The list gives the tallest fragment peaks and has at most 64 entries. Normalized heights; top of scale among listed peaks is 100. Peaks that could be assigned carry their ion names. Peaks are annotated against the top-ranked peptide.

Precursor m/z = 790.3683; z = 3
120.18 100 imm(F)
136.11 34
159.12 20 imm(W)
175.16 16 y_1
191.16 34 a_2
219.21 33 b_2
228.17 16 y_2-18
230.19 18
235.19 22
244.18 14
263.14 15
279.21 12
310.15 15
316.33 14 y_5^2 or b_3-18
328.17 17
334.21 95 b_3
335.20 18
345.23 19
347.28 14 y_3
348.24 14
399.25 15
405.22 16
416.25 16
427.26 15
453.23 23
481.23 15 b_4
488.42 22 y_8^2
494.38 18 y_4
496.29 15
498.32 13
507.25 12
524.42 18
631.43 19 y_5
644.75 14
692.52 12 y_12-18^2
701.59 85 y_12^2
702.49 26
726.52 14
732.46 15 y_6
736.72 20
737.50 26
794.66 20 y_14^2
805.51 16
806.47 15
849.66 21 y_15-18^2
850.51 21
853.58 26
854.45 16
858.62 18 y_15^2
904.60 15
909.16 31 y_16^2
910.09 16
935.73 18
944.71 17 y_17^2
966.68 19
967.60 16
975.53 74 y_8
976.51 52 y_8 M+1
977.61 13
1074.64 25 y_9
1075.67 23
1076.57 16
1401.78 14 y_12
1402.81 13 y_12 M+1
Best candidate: FADFATQDAPTEVWGTHFTAR at M+1 (fairly high, 85%)
Elemental formula: C108H150N28O33; Backbone bonds with an ion: 14 of 20; Precursor neutral mass: 2368.083 Da (M+1 peak)

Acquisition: Digest: trypsin. The peptide ions were fragmented by HCD; the mass spectrometer was Orbitrap Fusion. MS2 resolution: low (0.5 m/z tolerance).